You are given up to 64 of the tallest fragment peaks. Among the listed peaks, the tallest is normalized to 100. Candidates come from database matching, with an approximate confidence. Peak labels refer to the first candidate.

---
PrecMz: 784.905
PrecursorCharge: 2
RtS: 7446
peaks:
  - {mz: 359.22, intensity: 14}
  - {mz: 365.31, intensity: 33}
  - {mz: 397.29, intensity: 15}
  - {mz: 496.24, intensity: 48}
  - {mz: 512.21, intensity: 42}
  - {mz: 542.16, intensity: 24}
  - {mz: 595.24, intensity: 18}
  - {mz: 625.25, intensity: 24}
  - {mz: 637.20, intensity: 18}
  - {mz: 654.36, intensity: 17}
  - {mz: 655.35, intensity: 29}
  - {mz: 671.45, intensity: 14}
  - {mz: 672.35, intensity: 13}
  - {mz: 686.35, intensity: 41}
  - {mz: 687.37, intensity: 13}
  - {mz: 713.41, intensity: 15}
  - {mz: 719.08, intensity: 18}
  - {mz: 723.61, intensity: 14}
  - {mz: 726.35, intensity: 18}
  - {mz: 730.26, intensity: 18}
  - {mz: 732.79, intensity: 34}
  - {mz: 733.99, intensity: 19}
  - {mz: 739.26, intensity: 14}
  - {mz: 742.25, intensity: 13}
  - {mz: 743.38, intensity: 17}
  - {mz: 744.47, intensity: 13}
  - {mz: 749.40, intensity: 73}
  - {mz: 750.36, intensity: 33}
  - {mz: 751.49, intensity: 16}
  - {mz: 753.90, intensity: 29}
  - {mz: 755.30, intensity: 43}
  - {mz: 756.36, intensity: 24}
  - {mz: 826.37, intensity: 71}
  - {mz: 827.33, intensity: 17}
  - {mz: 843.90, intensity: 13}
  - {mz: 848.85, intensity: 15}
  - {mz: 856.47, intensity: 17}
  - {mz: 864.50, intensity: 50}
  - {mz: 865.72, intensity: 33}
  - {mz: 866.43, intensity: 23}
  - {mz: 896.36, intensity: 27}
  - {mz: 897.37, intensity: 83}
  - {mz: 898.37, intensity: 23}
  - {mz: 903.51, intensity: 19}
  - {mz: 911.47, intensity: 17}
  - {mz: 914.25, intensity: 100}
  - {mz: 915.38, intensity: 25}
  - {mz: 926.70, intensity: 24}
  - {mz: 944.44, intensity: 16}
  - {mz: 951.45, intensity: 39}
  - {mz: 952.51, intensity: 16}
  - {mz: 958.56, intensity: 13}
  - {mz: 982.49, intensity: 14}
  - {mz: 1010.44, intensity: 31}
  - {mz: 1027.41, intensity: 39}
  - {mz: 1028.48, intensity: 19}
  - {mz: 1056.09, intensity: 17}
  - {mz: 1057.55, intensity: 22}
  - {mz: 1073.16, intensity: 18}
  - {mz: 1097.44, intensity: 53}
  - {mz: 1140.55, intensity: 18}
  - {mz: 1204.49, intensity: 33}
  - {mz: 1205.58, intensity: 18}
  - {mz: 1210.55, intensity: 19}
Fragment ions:
397.29: y3 +LEK[Label:13C(6)15N(2)]
512.21: y4 +D
625.25: y5 +L
914.25: y7 +EC[Carbamidomethyl]
1027.41: y8 +L
1140.55: y9 +L
749.40: y12 2+ +VEE
542.16: b5
655.35: b6 +L
944.44: b8 +EC[Carbamidomethyl]
1057.55: b9 +L
896.36: y7-H2O
637.20: b6-H2O
915.38: y7 iso1
1028.48: y8 iso1
Proposed peptide: AVEELLEC[Carbamidomethyl]LDLEK[Label:13C(6)15N(2)] - 99%
Formula: C61[13C]6H113N13[15N]2O25S; Calculated monoisotopic mass: 1567.7895 Da; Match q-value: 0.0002; Organism: Homo sapiens; Measured neutral mass: 1567.795 Da

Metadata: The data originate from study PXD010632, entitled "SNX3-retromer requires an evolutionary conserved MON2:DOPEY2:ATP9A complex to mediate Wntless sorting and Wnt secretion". The sample derives from Homo sapiens. Protease for the digest: trypsin. For these measurements the instrument was LTQ Orbitrap Velos and fragmentation was done by CID. Expect fragment mass errors of up to 0.5 m/z.